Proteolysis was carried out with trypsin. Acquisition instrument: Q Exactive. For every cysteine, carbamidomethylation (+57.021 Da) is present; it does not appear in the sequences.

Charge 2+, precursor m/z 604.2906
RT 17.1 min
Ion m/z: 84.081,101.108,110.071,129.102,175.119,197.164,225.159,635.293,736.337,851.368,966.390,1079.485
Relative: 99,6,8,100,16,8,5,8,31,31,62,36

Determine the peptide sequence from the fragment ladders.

Precursor m/z 604.2906 at 2+ works out to 1206.567 Da neutral mass.

y series, read from the C-terminus, starting from water plus a proton (19.018):
y1 175.119: +156.101 = R
y(n) 635.293: +460.174 = a gap (residues unknown)
y(n) 736.337: +101.044 = T
y(n) 851.368: +115.031 = D
y(n) 966.390: +115.022 = D
y(n) 1079.485: +113.095 = L/I
Beyond the last y ion, up to the whole peptide (MH+): 128.09 = K

What the steps support is KLDDT(460.174 Da)R; they leave the rest open. Read L as L or I.

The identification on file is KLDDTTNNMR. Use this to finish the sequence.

TNNM accounts for the 460.174 gap (calc. 460.174).
The whole peptide comes to 1206.566 Da, against 1206.567 measured.

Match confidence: 0.99
Annotation:
ion	m/z
immonium K-NH3	84.081
a1	101.108
y1	175.119
b2-NH3	225.159
y5	635.293
y6	736.337
y7	851.368
y8	966.390
y9	1079.485